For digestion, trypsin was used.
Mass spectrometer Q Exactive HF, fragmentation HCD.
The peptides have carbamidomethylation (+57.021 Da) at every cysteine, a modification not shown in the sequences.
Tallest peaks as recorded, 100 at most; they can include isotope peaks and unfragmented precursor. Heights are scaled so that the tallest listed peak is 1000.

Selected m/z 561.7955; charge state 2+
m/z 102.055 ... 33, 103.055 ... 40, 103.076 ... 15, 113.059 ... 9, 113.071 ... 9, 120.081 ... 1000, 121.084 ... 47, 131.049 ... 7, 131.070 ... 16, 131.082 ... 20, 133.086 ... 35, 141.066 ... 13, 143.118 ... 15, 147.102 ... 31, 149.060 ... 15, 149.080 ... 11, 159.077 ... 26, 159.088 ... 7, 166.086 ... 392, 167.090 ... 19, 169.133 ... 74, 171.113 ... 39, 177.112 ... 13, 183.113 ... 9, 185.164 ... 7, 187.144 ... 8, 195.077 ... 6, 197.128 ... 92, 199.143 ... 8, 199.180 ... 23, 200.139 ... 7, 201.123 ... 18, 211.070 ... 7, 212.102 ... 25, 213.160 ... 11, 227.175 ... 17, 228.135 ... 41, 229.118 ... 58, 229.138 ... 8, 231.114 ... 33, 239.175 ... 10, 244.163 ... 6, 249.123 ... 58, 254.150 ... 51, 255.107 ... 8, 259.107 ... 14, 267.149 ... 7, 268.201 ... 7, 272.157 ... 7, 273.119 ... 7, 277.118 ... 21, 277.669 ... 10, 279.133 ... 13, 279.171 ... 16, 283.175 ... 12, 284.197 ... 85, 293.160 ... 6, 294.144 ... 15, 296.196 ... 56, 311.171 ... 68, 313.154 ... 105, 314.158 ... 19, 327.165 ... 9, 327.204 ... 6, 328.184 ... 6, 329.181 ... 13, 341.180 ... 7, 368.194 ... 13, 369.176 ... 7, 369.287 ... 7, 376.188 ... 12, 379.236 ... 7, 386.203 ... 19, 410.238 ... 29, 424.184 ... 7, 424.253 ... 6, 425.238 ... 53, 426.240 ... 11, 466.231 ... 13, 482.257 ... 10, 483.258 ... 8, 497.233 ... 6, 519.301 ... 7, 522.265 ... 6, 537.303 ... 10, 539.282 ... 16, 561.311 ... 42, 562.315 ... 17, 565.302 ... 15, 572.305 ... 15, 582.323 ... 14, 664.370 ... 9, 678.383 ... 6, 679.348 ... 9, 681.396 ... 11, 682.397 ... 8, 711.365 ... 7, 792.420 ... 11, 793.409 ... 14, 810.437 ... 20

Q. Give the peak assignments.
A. y1 166.086; y2 313.154; b2 159.077; b3 272.157; b4 386.203; b6 582.323; b7 681.396; b8 810.437; y3-18 424.184; b2-18 141.066; b3-18 254.150; b4-18 368.194; b4-17 369.176; b5-17 466.231; b6-17 565.302; b7-17 664.370; b8-18 792.420; b8-17 793.409; a2 131.082; a3 244.163; internal-PV-28 169.133; internal-PV 197.128; internal-VV 199.143; internal-IN-28 200.139; internal-VE-28 201.123; internal-NP 212.102; internal-IN 228.135; internal-VE 229.118; internal-EF-28 249.123; internal-EF-18 259.107; internal-EF 277.118; internal-PVV 296.196; internal-NPV 311.171; internal-VVE 328.184; internal-TIN 329.181; internal-VEF 376.188; internal-NPVV 410.238; internal-INPV 424.253; internal-PVVE 425.238; internal-PVVEF 572.305; immonium E 102.055; immonium F 120.081; immonium F 13C 121.084; y1 13C 167.090; internal-IN 13C 229.138; y2 13C 314.158; internal-PVVE 13C 426.240; b7 13C 682.397

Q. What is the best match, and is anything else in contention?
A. {"GTINPVVEFF": "99%"}